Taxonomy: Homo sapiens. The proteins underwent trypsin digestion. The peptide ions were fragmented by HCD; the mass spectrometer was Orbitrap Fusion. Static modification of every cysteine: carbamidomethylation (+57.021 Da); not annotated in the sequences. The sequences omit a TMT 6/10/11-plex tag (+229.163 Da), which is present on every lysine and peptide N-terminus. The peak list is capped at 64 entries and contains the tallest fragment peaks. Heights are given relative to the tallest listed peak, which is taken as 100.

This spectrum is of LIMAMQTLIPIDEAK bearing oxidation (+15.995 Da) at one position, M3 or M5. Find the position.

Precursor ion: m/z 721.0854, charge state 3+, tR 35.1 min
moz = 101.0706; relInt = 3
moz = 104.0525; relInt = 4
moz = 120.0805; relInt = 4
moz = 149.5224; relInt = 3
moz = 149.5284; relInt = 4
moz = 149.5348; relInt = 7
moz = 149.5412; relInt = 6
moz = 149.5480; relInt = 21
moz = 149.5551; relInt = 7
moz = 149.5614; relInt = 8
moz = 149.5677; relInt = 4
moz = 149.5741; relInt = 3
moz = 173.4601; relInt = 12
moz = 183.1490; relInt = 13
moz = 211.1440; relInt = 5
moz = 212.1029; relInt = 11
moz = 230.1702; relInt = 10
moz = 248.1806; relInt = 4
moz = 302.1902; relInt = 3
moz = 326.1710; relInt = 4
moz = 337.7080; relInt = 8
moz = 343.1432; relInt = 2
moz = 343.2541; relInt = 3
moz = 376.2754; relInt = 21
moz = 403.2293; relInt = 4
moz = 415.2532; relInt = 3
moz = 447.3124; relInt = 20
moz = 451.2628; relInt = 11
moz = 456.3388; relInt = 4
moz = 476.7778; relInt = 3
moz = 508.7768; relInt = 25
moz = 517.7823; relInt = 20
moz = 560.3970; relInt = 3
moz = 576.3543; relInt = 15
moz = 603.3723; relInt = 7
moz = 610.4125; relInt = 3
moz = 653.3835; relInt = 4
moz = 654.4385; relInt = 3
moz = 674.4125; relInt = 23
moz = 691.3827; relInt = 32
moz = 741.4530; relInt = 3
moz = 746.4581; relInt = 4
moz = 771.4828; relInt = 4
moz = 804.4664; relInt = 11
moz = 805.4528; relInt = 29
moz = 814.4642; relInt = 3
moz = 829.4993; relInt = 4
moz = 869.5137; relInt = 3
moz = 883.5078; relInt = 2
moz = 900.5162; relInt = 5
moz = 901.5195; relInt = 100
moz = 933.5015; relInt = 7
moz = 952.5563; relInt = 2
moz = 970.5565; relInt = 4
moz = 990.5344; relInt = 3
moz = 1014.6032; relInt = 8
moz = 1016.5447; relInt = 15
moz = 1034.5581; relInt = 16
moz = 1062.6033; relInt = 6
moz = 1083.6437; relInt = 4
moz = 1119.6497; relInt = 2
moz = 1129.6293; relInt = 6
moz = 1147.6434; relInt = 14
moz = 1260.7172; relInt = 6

b3 at 603.3723 and b4 at 674.4125: consistent with M3, not with M5. The position is M3, as in LIM(+15.99)AMQTLIPIDEAK.

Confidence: 99%
Fragment annotation:
101.0706 imm Q
104.0525 imm M
183.1490 IP-CO internal
211.1440 IP internal
230.1702 cleaved tag
326.1710 PID internal
343.2541 b1
376.2754 y1
447.3124 y2
451.2628 y6++
456.3388 b2
576.3543 y3
603.3723 b3
610.4125 b4-CH4SO
674.4125 b4
691.3827 y4
741.4530 b5-CH4SO
804.4664 y5
805.4528 b5
869.5137 b6-CH4SO
883.5078 y6-H2O
901.5195 y6
933.5015 b6
970.5565 b7-CH4SO
1014.6032 y7
1016.5447 b7-H2O
1034.5581 b7
1083.6437 b8-CH4SO
1119.6497 a8
1129.6293 b8-H2O
1147.6434 b8
1260.7172 b9